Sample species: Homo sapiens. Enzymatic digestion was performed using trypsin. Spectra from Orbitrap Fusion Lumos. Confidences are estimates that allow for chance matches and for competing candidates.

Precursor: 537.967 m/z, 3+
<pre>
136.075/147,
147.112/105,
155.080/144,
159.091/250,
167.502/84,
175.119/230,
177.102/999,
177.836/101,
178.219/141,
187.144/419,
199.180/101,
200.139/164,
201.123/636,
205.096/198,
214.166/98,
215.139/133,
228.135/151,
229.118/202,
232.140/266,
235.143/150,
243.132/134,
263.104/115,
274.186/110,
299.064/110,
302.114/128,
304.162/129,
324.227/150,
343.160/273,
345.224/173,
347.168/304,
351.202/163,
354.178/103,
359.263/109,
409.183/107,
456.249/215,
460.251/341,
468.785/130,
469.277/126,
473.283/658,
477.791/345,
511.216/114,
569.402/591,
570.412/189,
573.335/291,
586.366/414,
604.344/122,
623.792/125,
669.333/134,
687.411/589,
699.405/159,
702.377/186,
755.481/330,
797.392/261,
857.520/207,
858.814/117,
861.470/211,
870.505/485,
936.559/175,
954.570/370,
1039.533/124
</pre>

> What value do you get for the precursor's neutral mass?
Mass (neutral) 1610.879 Da, computed as (m/z − 1.00728) × 3.

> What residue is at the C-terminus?
Arginine (R)

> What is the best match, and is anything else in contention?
{"DLNLMAPGLTIQAVR": 0.99}

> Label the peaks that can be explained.
  175.119 y1
  274.186 y2
  345.224 y3
  473.283 y4
  586.366 y5
  687.411 y6
  857.520 y8
  954.570 y9
  477.791 y9²⁺
  229.118 b2
  343.160 b3
  456.249 b4
  936.559 y9-H2O
  468.785 y9-H2O²⁺
  469.277 y9-NH3²⁺
  201.123 a2

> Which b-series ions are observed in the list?
b2, b3 and b4.

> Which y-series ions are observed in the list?
y1, y2, y3, y4, y5, y6, y8 and y9.

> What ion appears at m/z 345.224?
Peak at m/z 345.224, assigned y3: the last 3 residues (AVR), charge 1+.

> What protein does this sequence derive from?
Erlin-1 (ERLIN1, O75477), residues 157 to 171.